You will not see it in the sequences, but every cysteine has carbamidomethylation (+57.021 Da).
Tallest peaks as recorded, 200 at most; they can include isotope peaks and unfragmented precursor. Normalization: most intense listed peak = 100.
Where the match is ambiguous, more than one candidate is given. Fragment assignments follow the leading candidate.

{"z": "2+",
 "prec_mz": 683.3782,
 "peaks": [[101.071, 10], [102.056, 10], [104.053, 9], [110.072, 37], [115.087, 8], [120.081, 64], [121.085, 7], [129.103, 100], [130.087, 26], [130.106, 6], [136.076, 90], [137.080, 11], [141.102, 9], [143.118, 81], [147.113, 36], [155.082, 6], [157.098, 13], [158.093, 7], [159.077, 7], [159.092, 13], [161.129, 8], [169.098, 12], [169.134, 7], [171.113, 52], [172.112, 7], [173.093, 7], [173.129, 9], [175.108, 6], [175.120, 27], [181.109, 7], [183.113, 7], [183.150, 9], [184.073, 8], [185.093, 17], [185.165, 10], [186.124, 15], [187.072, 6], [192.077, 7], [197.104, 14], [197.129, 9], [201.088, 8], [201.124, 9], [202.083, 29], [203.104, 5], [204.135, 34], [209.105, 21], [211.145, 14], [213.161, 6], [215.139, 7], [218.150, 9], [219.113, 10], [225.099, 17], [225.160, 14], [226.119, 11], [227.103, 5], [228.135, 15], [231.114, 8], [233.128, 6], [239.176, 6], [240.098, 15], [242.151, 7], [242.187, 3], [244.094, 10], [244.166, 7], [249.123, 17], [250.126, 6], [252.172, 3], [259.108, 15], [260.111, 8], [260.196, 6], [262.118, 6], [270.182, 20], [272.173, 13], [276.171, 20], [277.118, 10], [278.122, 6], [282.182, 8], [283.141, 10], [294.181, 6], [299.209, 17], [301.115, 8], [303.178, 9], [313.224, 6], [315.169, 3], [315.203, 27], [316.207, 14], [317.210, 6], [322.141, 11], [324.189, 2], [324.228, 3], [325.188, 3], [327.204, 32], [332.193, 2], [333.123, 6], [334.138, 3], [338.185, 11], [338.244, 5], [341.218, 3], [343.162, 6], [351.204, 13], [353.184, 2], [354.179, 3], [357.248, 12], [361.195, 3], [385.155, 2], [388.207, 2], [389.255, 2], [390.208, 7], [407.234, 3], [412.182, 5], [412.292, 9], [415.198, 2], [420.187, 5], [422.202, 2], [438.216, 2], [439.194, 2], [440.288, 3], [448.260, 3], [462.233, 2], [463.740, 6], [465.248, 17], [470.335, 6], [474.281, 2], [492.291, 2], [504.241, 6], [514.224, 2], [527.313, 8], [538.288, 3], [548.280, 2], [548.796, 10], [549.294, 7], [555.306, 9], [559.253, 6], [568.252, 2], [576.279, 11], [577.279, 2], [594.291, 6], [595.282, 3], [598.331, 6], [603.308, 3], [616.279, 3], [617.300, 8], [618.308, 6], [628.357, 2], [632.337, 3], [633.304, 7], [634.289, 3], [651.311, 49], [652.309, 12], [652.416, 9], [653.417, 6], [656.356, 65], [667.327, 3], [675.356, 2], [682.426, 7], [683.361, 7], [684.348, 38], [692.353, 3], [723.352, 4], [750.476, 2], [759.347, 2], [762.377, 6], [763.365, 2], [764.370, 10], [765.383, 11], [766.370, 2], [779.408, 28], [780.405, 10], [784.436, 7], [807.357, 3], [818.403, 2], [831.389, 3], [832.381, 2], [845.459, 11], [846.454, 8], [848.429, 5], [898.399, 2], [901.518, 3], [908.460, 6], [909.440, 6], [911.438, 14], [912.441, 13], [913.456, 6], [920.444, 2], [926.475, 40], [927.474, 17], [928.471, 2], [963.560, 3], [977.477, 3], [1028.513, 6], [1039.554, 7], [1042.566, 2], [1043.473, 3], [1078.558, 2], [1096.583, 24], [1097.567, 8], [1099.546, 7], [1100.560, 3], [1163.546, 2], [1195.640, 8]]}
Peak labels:
| m/z | ion |
|---|---|
| 147.113 | y1 +K |
| 204.135 | y2 +G |
| 351.204 | y3 +F |
| 465.248 | y4 +N |
| 594.291 | y5 +E |
| 651.311 | y6 +G |
| 779.408 | y7 +K |
| 390.208 | y7^2 |
| 926.475 | y8 +F |
| 463.740 | y8^2 |
| 1039.554 | y9 +I |
| 1096.583 | y10 +G |
| 548.796 | y10^2 |
| 1195.640 | y11 +V |
| 598.331 | y11^2 |
| 171.113 | b2 +GL |
| 270.182 | b3 +V |
| 327.204 | b4 +G |
| 440.288 | b5 +I |
| 901.518 | b9 |
| 129.103 | y1-H2O |
| 130.087 | y1-NH3 |
| 186.124 | y2-H2O |
| 576.279 | y5-H2O |
| 633.304 | y6-H2O |
| 634.289 | y6-NH3 |
| 762.377 | y7-NH3 |
| 908.460 | y8-H2O |
| 252.172 | b3-H2O |
| 143.118 | a2 |
| 242.187 | a3 |
| 299.209 | a4 |
| 412.292 | a5 |
| 301.115 | internal-GEN |
| 315.169 | internal-KGE |
| 389.255 | internal-IFK |
| 462.233 | internal-FKGE |
| 102.056 | immonium E |
| 120.081 | immonium F |
| 121.085 | immonium F M+1 |
| 130.106 | y1-H2O M+1 |
| 549.294 | y10^2 M+1 |
| 577.279 | y5-H2O M+1 |
| 652.309 | y6 M+1 |
| 780.405 | y7 M+1 |
| 927.474 | y8 M+1 |
| 928.471 | y8 M+2 |
Best match: GLVGIFKGENFGK
Reliability: confident
PTMs: none
Monoisotopic mass: 1364.7452 Da
Precursor error: -2.5 ppm
Matched intensity: 39%
Backbone bonds with an ion: 11 of 12
Protein's organism: Neurospora crassa

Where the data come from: The sample was sourced from Neurospora crassa. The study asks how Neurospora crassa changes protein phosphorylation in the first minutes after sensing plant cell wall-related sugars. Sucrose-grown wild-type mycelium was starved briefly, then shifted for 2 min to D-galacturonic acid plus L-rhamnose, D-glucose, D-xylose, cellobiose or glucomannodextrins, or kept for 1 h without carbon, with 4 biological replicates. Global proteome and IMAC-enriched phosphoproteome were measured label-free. The sample: strain: FGSC 2489; genotype: wild type; medium: Vogel's salts, pre-grown on 2% sucrose; treatment: cellobiose; dose: 0.5%; time: 2 minute. Enzyme used for proteolysis: trypsin. The experiment used Q Exactive as its mass spectrometer.